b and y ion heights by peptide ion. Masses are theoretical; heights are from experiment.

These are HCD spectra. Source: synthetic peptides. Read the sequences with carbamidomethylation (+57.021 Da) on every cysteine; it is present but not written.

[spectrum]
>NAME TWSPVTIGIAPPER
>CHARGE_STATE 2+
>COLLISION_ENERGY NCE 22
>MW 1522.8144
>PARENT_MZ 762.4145
No.	Peak m/z	int	annotation
1	175.119	3	y1
2	288.134	52	b2
3	375.166	31	b3
4	498.267	100	y4
5	569.304	38	y5
6	571.287	7	b5
7	575.335	68	y11++
8	618.851	55	y12++
9	672.335	6	b6
10	682.388	8	y6
11	711.891	3	y13++
12	739.410	77	y7
13	785.419	13	b7
14	842.441	2	b8
15	852.494	15	y8
16	953.541	22	y9
17	955.525	10	b9
18	1026.562	31	b10
19	1052.610	3	y10
20	1149.663	66	y11
21	1236.695	68	y12

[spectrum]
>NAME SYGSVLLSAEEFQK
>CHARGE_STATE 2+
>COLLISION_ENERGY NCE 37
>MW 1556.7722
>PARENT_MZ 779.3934
No.	Peak m/z	int	annotation
1	147.113	15	y1
2	251.103	100	b2
3	275.171	32	y2
4	308.124	57	b3
5	395.156	21	b4
6	422.240	66	y3
7	494.225	9	b5
8	551.282	36	y4
9	607.309	3	b6
10	680.325	21	y5
11	751.362	24	y6
12	838.394	58	y7
13	951.478	36	y8
14	1064.562	25	y9
15	1163.631	6	y10
16	1250.663	2	y11
17	1307.684	7	y12

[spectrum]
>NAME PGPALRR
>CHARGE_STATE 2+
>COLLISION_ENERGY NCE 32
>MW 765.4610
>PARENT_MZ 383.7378
No.	Peak m/z	int	annotation
1	155.081	39	b2
2	175.119	84	y1
3	252.134	3	b3
4	306.701	100	y5++
5	323.171	8	b4
6	335.211	86	y6++
7	436.255	4	b5
8	444.304	7	y3
9	515.341	25	y4
10	592.357	17	b6
11	612.394	20	y5
12	669.415	46	y6

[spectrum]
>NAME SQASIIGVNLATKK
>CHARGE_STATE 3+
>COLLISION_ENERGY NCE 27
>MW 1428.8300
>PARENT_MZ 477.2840
No.	Peak m/z	int	annotation
1	147.113	2	y1
2	216.098	39	b2
3	275.208	2	y2
4	287.135	6	b3
5	337.713	4	y6++
6	374.167	2	b4
7	376.255	4	y3
8	387.248	2	y7++
9	415.758	9	y8++
10	447.293	10	y4
11	472.300	24	y9++
12	487.251	2	b5
13	528.842	10	y10++
14	560.377	6	y5
15	572.358	30	y11++
16	607.877	100	y12++
17	671.906	3	y13++
18	674.420	19	y6
19	773.488	5	y7
20	830.509	42	y8
21	943.594	20	y9
22	1056.678	2	y10

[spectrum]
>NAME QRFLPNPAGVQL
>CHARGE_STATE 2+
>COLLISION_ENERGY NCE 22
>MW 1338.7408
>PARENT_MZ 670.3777
No.	Peak m/z	int	annotation
1	132.102	2	y1
2	260.160	75	y2
3	359.229	9	y3
4	416.250	11	y4
5	427.238	7	b7++
6	432.235	3	b3
7	462.756	13	b8++
8	487.287	1	y5
9	491.267	62	b9++
10	540.801	72	b10++
11	545.319	55	b4
12	584.340	45	y6
13	604.830	80	b11++
14	642.372	4	b5
15	698.383	2	y7
16	756.415	58	b6
17	795.436	41	y8
18	853.468	2	b7
19	908.520	3	y9
20	924.505	39	b8
21	981.526	35	b9
22	1055.588	3	y10
23	1080.595	100	b10
24	1208.653	2	b11

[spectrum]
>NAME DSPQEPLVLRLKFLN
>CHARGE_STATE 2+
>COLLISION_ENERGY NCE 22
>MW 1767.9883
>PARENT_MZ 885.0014
No.	Peak m/z	int	annotation
1	393.213	10	y3
2	428.178	8	b4
3	521.308	4	y4
4	557.220	31	b5
5	606.895	10	y10++
6	634.392	2	y5
7	671.416	2	y11++
8	688.898	15	b12++
9	762.433	38	b13++
10	783.972	98	y13++
11	790.493	6	y6
12	818.975	96	b14++
13	827.488	100	y14++
14	866.425	12	b8
15	903.577	10	y7
16	979.509	4	b9
17	1002.646	4	y8
18	1212.783	35	y10
19	1248.695	2	b11
20	1341.825	4	y11

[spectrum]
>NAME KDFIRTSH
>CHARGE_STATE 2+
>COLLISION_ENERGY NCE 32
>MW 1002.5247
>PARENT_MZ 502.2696
No.	Peak m/z	int	annotation
1	156.077	41	y1
2	244.129	6	b2
3	344.156	6	y3
4	380.709	15	y6++
5	391.198	5	b3
6	438.222	6	y7++
7	500.258	16	y4
8	613.342	17	y5
9	760.410	64	y6
10	761.430	21	b6
11	848.462	12	b7
12	875.437	100	y7

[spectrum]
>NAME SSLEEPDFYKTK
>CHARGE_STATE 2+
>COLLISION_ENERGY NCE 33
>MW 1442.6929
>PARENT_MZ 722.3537
No.	Peak m/z	int	annotation
1	147.113	5	y1
2	175.071	17	b2
3	248.160	15	y2
4	288.155	16	b3
5	376.255	20	y3
6	417.198	18	b4
7	449.737	10	y7++
8	514.258	1	y8++
9	539.319	14	y4
10	546.241	4	b5
11	578.780	2	y9++
12	635.322	6	y10++
13	678.838	3	y11++
14	686.387	20	y5
15	801.414	7	y6
16	898.467	100	y7
17	1027.510	24	y8
18	1156.552	27	y9
19	1269.636	6	y10

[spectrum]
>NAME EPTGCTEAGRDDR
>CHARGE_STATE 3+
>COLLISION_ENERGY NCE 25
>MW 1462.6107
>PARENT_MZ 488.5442
No.	Peak m/z	int	annotation
1	175.119	4	y1
2	227.103	2	b2
3	290.146	13	y2
4	309.651	4	y5++
5	345.170	14	y6++
6	409.691	15	y7++
7	460.215	73	y8++
8	540.230	47	y9++
9	568.741	100	y10++
10	619.265	91	y11++
11	667.791	2	y12++

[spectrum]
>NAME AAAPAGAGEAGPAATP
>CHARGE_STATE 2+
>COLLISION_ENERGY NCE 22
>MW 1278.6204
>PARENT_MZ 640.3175
No.	Peak m/z	int	annotation
1	116.071	100	y1
2	143.081	7	b2
3	214.119	20	b3
4	217.118	52	y2
5	288.155	2	y3
6	311.171	3	b4
7	382.208	9	b5
8	439.230	8	b6
9	456.245	3	y5
10	510.267	36	b7
11	513.267	6	y6
12	567.289	4	b8
13	584.304	3	y7
14	696.331	7	b9
15	767.368	10	b10
16	770.368	7	y9
17	824.390	7	b11
18	898.427	2	y11
19	921.442	2	b12
20	992.480	7	b13
21	1063.517	25	b14
22	1066.516	5	y13
23	1164.564	39	b15

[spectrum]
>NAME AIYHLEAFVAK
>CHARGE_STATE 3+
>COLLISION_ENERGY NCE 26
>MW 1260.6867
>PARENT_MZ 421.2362
No.	Peak m/z	int	annotation
1	147.113	6	y1
2	185.128	9	b2
3	218.150	10	y2
4	317.218	5	y3
5	457.758	41	y8++
6	464.287	4	y4
7	485.251	2	b4
8	535.324	8	y5
9	539.290	100	y9++
10	595.832	18	y10++
11	664.366	11	y6
12	727.377	2	b6
13	777.451	36	y7
14	798.414	2	b7
15	914.509	3	y8

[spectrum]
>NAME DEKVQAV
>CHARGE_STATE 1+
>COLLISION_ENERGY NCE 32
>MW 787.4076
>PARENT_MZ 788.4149
No.	Peak m/z	int	annotation
1	118.086	7	y1
2	245.077	8	b2
3	317.182	6	y3
4	373.172	34	b3
5	416.250	4	y4
6	472.240	100	b4
7	544.345	13	y5
8	600.299	29	b5
9	671.336	25	b6
10	673.388	5	y6